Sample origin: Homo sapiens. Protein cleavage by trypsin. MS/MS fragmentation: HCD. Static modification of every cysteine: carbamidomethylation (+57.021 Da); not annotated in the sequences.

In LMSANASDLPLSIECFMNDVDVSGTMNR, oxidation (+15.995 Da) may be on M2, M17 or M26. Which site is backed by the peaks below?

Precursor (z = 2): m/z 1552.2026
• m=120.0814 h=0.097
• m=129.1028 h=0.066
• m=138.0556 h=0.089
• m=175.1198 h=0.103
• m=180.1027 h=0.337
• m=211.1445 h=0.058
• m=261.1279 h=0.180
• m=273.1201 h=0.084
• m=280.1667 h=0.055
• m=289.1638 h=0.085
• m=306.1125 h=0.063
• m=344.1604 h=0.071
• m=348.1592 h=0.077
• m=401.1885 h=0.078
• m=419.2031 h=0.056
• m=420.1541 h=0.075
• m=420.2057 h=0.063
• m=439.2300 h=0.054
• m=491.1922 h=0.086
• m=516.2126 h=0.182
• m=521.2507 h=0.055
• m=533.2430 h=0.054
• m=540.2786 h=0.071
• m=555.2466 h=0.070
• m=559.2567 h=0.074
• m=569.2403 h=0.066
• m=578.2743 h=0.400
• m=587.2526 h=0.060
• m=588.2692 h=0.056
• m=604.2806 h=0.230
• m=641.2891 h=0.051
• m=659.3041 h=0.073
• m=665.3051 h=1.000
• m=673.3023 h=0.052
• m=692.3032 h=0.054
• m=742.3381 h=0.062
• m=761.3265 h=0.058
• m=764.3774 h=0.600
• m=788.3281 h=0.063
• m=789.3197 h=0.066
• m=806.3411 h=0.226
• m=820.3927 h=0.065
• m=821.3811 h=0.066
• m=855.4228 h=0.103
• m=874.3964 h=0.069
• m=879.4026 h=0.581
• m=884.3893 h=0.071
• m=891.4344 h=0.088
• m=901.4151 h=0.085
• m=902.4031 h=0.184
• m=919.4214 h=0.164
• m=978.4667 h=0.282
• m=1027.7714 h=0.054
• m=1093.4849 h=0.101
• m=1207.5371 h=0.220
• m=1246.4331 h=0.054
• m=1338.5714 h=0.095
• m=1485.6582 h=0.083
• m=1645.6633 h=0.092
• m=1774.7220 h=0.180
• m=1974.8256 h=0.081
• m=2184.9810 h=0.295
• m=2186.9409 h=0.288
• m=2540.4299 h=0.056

A modification at M2 accounts for b6 at 604.2806, b8 at 806.3411 and y19 at 2184.9810, whereas one at M17 does not. The site that agrees with y6 at 665.3051, y7 at 764.3774 and y8 at 879.4026 is M2 and not M26. Assigned site M2: LM(ox)SANASDLPLSIECFMNDVDVSGTMNR.

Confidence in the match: 99%
Peak identities: 120.0814 Imm-F | 175.1198 y1 | 211.1445 internal-LP | 261.1279 b2 | 273.1201 internal-SAN | 289.1638 y2 | 306.1125 internal-M(ox)SA | 344.1604 internal-SANA | 348.1592 b3 | 401.1885 b4-H2O | 419.2031 b4 | 420.1541 internal-M(ox)SAN | 420.2057 y3 | 516.2126 b5-NH3 | 521.2507 y4 | 533.2430 b5 | 540.2786 b6-CH4SO | 578.2743 y5 | 587.2526 b6-NH3 | 604.2806 b6 | 665.3051 y6 | 673.3023 b7-H2O | 742.3381 b8-CH4SO | 764.3774 y7 | 788.3281 b8-H2O | 789.3197 b8-NH3 | 806.3411 b8 | 855.4228 b9-CH4SO | 879.4026 y8 | 901.4151 b9-H2O | 902.4031 b9-NH3 | 919.4214 b9 | 978.4667 y9 | 1093.4849 y10 | 1207.5371 y11 | 1338.5714 y12 | 1485.6582 y13 | 1645.6633 y14 | 1774.7220 y15 | 1974.8256 y17 | 2184.9810 y19